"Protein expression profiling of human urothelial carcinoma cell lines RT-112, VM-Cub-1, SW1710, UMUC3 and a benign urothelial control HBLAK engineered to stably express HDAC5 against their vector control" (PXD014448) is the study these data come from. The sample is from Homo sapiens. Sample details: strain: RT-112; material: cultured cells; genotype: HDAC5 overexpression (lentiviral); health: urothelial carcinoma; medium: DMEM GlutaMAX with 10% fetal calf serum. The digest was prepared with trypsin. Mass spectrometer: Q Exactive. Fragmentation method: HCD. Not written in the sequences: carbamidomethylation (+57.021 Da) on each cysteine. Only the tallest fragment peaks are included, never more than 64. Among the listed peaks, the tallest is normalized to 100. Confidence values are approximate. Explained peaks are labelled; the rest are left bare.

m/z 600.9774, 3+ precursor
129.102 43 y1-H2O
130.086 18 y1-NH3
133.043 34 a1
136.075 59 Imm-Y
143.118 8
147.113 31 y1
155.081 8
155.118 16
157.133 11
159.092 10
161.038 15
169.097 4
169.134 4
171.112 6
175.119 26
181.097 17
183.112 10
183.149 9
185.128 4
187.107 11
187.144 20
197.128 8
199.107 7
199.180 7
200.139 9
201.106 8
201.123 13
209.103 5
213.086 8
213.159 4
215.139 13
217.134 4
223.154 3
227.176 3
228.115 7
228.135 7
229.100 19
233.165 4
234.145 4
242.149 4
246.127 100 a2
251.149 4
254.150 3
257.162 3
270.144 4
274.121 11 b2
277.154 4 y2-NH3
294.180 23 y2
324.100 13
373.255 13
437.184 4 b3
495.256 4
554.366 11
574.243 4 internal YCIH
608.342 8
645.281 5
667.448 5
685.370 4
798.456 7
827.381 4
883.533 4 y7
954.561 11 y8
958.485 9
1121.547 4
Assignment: CIYCIHALSLYLFK
P(correct): 90%
Theoretical neutral mass: 1799.9103 Da
Error: +0.1 ppm
Backbone bonds with an ion: 6 of 13
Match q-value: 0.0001
Organism: Homo sapiens
Neutral mass: 1799.910 Da
Order taken from the database: C1-I2, C4-H6, L8-L12